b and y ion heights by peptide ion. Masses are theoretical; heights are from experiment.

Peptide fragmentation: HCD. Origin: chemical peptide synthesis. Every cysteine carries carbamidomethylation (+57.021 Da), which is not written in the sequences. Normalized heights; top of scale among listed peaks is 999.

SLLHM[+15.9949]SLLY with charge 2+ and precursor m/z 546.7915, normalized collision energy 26
[182.081:999] y1
[201.123:40] b2
[295.165:350] y2
[343.171:40] b6(2+)
[399.713:150] b7(2+)
[451.266:30] b4
[456.255:90] b8(2+)
[598.302:110] b5
[685.334:170] b6
[779.376:10] y6
[798.418:909] b7
[892.460:40] y7
[911.502:789] b8

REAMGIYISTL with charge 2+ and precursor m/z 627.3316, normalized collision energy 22
[132.102:117] y1
[233.150:480] y2
[320.182:389] y3
[329.671:13] b6(2+)
[357.188:26] b3
[411.202:260] b7(2+)
[433.266:91] y4
[467.744:376] b8(2+)
[488.229:65] b4
[511.260:169] b9(2+)
[545.250:13] b5
[596.329:156] y5
[658.334:610] b6
[821.397:791] b7
[934.482:999] b8
[1021.514:545] b9
[1122.561:104] b10

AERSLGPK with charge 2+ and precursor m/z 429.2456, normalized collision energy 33
[147.113:100] y1
[201.087:30] b2
[244.166:200] y2
[301.187:130] y3
[329.206:50] y6(2+)
[357.188:70] b3
[393.727:30] y7(2+)
[444.220:100] b4
[501.303:40] y5
[557.304:100] b5
[614.326:999] b6
[657.404:40] y6
[786.447:30] y7

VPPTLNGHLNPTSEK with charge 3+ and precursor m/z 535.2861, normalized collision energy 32
[147.113:80] y1
[197.128:190] b2
[276.155:30] y2
[294.181:40] b3
[363.187:70] y3
[463.241:30] y8(2+)
[464.235:40] y4
[491.751:20] y9(2+)
[548.773:60] y10(2+)
[561.288:260] y5
[605.315:130] y11(2+)
[655.839:150] y12(2+)
[675.331:170] y6
[704.365:999] y13(2+)
[752.891:160] y14(2+)
[788.415:120] y7
[925.474:50] y8
[982.495:70] y9
[1096.538:90] y10
[1209.622:40] y11
[1310.670:20] y12

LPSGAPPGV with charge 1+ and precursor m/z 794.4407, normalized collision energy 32
[211.144:10] b2
[272.160:110] y3
[369.213:999] y4
[426.235:70] b5
[523.287:30] b6
[681.357:20] y8